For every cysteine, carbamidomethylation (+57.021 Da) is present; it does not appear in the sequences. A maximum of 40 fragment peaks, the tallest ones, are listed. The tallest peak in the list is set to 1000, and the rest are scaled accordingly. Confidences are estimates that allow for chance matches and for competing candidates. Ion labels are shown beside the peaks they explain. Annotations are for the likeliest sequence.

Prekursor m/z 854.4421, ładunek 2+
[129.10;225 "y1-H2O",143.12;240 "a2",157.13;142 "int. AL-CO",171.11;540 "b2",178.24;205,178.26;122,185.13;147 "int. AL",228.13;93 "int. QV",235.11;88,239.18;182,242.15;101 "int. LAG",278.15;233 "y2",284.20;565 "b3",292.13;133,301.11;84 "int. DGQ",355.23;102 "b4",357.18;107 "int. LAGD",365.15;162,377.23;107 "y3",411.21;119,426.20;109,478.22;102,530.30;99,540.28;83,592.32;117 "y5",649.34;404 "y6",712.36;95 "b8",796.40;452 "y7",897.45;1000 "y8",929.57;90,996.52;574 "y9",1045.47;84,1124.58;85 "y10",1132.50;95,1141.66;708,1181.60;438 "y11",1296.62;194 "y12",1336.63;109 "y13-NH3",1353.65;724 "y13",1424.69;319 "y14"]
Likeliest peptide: VALAGDGQVTFGNTVMK
Reliability: very high, 99%
Alternative assignments: -
Error: +2.0 ppm | Share of listed intensity explained: 75% | Source protein: ATP-dependent protease subunit HslV (hslV, Q2RJP6) | Position in protein: 15-31 | Residues the ladder does not order: V1-A2, N13-T14, M16-K17

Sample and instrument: Biological source: Moorella thermoacetica ATCC 39073. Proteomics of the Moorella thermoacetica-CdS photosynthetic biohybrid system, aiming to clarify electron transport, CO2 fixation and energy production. Conditions of this sample: strain: ATCC 39073. Proteins were cut into peptides with trypsin. The instrument was Orbitrap Fusion Lumos, and the fragmentation method was HCD.